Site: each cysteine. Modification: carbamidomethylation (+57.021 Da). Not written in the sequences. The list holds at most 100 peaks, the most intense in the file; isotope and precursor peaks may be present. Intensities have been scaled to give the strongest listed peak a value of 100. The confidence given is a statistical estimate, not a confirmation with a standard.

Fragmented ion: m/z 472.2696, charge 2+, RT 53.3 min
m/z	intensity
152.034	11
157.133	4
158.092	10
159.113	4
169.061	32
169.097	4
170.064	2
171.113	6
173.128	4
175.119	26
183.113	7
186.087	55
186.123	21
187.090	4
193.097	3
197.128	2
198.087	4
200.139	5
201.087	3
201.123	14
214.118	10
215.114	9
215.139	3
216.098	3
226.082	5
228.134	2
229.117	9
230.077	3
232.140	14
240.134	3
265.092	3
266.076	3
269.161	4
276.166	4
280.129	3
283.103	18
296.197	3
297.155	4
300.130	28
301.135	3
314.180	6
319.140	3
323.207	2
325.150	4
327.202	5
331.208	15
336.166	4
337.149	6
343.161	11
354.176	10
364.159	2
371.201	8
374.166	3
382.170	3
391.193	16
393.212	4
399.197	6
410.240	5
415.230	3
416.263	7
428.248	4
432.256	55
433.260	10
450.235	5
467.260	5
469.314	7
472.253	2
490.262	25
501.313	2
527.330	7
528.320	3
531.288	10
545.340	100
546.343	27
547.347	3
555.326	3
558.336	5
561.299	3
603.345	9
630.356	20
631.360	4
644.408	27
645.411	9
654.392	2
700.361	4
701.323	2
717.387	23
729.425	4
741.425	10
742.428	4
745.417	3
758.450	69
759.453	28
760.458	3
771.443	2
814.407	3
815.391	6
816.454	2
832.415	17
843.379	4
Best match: GQNVLTVGR
Estimated confidence: 0.99
Other candidates: none
Chemical formula: C39H70N14O13 | Theoretical neutral mass: 942.5247 Da | Mass error: -0.0 ppm | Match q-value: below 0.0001 | Source protein: UDP-N-acetylmuramoyl-L-alanyl-D-glutamate--2,6-diaminopimelate ligase (murE, Q5LU76) | Location: 257-265 | Stretches of unproven order: G1-Q2
Assigned peaks:
545.340,y5
758.450,y7
432.256,y4
186.087,b2
169.061,b2-NH3
759.453,y7 isotope
300.130,b3
644.408,y6
546.343,y5 isotope
175.119,y1
186.123,int NV-CO
283.103,b3-NH3
331.208,y3
201.123,int TV
232.140,y2
433.260,y4 isotope
158.092,a2
741.425,y7-NH3
214.118,int NV
215.114,y2-NH3
645.411,y6 isotope
371.201,a4
183.113,int TV-H2O
527.330,y5-H2O
314.180,y3-NH3
399.197,b4
327.202,int NVL
187.090,b2 isotope
428.248,int NVLT
173.128,int TV-CO
742.428,y7-NH3 isotope
415.230,y4-NH3
382.170,b4-NH3
760.458,y7 2nd isotope
215.139,int LT
301.135,b3 isotope
547.347,y5 2nd isotope
197.128,int LT-H2O
170.064,b2-NH3 isotope

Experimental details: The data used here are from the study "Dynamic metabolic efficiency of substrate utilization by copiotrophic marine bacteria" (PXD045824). Species in the dataset: Alteromonas macleodii and Ruegeria pomeroyi DSS-3. Conditions of this sample: strain: DSS-3; material: cells; medium: acetate. Digest: trypsin. Which instrument? Orbitrap Fusion.